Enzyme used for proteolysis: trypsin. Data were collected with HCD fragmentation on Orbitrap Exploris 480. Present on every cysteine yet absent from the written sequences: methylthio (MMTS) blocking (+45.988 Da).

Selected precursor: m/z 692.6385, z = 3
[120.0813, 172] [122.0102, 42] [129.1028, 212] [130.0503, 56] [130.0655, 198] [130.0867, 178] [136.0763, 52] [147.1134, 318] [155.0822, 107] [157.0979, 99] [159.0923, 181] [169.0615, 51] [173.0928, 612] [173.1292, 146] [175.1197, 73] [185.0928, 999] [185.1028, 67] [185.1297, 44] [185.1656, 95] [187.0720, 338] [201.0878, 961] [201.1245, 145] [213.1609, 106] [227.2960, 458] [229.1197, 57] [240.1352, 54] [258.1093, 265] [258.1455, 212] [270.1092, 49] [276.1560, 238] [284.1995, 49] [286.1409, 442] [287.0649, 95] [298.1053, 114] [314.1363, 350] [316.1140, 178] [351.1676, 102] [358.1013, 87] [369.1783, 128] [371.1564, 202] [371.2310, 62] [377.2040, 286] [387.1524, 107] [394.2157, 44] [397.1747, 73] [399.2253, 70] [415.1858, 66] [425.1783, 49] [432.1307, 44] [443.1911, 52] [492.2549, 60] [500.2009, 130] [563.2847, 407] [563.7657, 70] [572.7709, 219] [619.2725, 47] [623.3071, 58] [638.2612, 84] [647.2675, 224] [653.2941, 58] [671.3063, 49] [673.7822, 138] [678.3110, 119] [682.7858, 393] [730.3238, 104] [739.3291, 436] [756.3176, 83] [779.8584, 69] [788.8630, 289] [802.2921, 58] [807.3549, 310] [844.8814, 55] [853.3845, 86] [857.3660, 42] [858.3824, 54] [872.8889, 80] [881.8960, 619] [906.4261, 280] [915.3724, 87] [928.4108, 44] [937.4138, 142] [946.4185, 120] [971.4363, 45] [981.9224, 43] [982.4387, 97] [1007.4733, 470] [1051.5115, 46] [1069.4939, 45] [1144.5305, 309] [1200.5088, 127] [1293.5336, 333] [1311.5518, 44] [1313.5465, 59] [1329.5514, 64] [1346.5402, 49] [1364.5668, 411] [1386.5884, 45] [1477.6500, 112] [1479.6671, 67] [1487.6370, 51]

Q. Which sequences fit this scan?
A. (+42.01)-AAEGEVIACHTVEDWTEK
Est. probability: 0.99

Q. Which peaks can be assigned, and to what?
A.
mz,ion
185.0928,b2
201.0878,internal-AE
881.8960,y15^2+
173.0928,internal-AE-CO
1007.4733,y8
286.1409,a3
739.3291,y12^2+
1364.5668,y11
563.2847,y4
682.7858,y11^2+
314.1363,b3
187.0720,internal-EG
1293.5336,y10
147.1134,y1
807.3549,y6
1144.5305,y9
788.8630,y13^2+
377.2040,y3
906.4261,y7
258.1093,internal-AEG
276.1560,y2
647.2675,y10^2+
572.7709,y9^2+
129.1028,y1-H2O
258.1455,y2-H2O
371.1564,b4
159.0923,immonium W
316.1140,internal-EGE
130.0867,y1-NH3
173.1292,internal-TV-CO
201.1245,internal-TV
937.4138,y16-H2O^2+
673.7822,y11-H2O^2+
500.2009,b5
946.4185,y16^2+
678.3110,y5
298.1053,internal-EGE-H2O
1477.6500,y12
387.1524,internal-AEGE
213.1609,internal-VI
730.3238,y12-H2O^2+
157.0979,a2
287.0649,internal-CH
185.1656,internal-VI-CO
358.1013,internal-ACH
853.3845,y14^2+
638.2612,y10-H2O^2+
872.8889,y15-H2O^2+
563.7657,y9-H2O^2+
399.2253,internal-GEVI
779.8584,y13-H2O^2+
415.1858,internal-EGEV
229.1197,internal-EV
169.0615,internal-EG-H2O
284.1995,internal-VIA
185.1297,internal-IA

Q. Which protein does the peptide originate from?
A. Thioredoxin H3 (TRX3, Q42403), residues 2 to 19.

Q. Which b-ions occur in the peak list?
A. b2, b3, b4 and b5.